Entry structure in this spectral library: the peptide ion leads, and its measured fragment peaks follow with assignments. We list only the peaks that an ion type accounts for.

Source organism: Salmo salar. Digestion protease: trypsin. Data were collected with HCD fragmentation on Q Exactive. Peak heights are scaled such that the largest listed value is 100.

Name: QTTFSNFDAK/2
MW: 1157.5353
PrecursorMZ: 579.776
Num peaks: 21
101.071 11 a1
120.081 100 imm F
129.102 48 y1-H2O
130.086 29 y1-NH3
147.113 40 y1
200.139 15 y2-H2O
201.123 19 y2-NH3
202.082 10 SN internal
202.117 8 a2
212.103 22 b2-H2O
213.087 9 b2-NH3
218.150 67 y2
230.114 13 b2
333.177 18 y3
480.245 11 y4
570.769 16 p-H2O 2+
594.289 12 y5
681.319 51 y6
828.390 15 y7
923.388 16 b8-H2O
929.437 14 y8
Match confidence: almost certain

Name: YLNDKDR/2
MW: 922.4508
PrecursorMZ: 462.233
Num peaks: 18
136.076 100 imm Y
175.119 24 y1
228.134 3 LN internal
249.160 54 a2
277.154 5 b2
290.146 4 y2
315.647 6 y5-NH3 2+
324.159 11 y5 2+
372.189 2 y6-NH3 2+
380.701 16 y6 2+
418.242 17 y3
453.719 2 p-NH3 2+
533.269 10 y4
630.284 11 y5-NH3
647.310 41 y5
743.364 3 y6-NH3
749.344 2 b6
760.391 9 y6
Match confidence: almost certain

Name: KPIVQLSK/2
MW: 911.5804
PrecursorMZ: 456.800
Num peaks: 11
101.071 5 imm Q
129.103 100 y1-H2O
130.087 13 y1-NH3
147.113 21 y1
211.145 7 b4-NH3 2+
234.146 4 y2
347.229 4 y3
392.750 5 y7 2+
574.352 10 y5
687.439 6 y6
784.496 19 y7
Match confidence: highly likely